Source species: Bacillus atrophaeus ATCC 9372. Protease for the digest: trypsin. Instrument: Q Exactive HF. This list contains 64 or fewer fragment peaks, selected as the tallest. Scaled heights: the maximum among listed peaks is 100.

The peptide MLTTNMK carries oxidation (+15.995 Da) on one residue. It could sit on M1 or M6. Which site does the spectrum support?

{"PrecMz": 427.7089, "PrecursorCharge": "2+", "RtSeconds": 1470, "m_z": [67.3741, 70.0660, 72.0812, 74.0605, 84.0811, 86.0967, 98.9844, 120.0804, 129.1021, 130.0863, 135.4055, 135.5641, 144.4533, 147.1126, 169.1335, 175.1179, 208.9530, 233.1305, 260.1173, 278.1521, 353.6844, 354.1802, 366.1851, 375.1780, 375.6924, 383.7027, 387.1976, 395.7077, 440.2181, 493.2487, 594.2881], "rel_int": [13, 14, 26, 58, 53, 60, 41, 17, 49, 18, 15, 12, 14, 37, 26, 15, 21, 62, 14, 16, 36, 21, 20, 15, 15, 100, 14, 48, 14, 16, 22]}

Compatible with y2 at 278.1521, y4 at 493.2487 and y5 at 594.2881: M1. Not compatible: M6. The site is M1, that is, M[+15.9949]LTTNMK.

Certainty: 0.99
Labelled peaks:
| m/z | ion |
|---|---|
| 74.06 | immonium T |
| 84.08 | immonium K-NH3 |
| 86.10 | immonium L/I |
| 129.10 | y1-H2O |
| 130.09 | y1-NH3 |
| 147.11 | y1 |
| 233.13 | a2 |
| 278.15 | y2 |
| 395.71 | prec-CH4SO++ |
| 493.25 | y4 |
| 594.29 | y5 |